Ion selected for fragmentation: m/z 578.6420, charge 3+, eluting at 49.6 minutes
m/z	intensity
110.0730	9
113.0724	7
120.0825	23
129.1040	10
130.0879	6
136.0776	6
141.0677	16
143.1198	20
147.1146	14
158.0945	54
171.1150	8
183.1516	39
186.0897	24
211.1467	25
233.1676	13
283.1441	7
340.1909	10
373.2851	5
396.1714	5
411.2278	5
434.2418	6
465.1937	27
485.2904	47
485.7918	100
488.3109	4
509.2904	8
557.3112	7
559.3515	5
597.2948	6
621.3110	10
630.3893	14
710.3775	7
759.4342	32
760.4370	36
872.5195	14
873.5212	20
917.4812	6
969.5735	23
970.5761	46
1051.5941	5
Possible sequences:
  AVFGLKDDAPVDALM[Oxidation]R (low, 60%)
  something else (low, 40%)
Measured neutral mass: 1732.904 Da
Assignments: y1-NH3 = 158.0945, immonium F = 120.0825, a2 = 143.1198, y5 = 621.3110, b2 = 171.1150, b11 2+ = 557.3112, b9 = 917.4812

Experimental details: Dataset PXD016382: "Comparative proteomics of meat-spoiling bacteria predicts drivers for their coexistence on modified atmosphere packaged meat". Digestion was done with trypsin. Instrument and fragmentation method: Q Exactive HF-X, HCD.